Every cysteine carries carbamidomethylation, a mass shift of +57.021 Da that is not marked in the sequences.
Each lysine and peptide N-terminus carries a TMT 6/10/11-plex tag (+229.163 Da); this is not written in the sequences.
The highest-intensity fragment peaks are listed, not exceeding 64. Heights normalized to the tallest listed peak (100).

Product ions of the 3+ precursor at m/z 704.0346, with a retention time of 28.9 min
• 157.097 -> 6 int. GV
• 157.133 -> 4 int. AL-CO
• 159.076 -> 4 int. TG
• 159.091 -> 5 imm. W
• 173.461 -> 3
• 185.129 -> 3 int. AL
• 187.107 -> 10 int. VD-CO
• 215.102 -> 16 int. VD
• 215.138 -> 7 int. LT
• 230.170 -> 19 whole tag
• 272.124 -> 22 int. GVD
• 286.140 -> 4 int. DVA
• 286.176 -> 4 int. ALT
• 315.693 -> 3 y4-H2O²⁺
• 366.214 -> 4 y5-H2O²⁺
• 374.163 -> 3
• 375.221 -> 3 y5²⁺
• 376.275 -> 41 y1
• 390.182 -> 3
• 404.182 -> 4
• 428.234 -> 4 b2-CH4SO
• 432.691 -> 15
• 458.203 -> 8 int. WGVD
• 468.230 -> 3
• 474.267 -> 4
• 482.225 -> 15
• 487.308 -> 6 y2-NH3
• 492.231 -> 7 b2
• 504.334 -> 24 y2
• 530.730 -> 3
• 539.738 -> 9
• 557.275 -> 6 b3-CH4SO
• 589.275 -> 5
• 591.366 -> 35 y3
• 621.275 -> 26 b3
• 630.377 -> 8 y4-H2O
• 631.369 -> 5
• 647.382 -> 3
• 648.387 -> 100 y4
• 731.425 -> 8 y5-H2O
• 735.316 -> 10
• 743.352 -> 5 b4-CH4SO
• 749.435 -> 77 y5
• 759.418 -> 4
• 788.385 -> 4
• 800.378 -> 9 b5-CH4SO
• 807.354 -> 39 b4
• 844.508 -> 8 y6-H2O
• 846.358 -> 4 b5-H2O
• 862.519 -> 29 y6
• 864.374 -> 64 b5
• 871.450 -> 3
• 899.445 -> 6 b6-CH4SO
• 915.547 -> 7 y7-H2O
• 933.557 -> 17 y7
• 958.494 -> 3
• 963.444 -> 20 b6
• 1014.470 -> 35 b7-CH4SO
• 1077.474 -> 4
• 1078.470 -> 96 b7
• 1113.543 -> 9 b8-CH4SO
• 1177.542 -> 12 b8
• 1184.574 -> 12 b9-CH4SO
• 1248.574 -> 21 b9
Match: M[Oxidation]DEWGVDVALTGSQK, probability 99%
Precursor error: +0.1 ppm | Matched intensity: 89% | Cleavages seen: 13 of 14 | Stretches of unproven order: M1-D2

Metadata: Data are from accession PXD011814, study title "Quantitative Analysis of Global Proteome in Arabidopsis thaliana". The sample was sourced from Arabidopsis thaliana. Conditions of this sample: material: seedling. Cleaved with trypsin. Spectra were acquired by HCD fragmentation; the instrument was Q Exactive.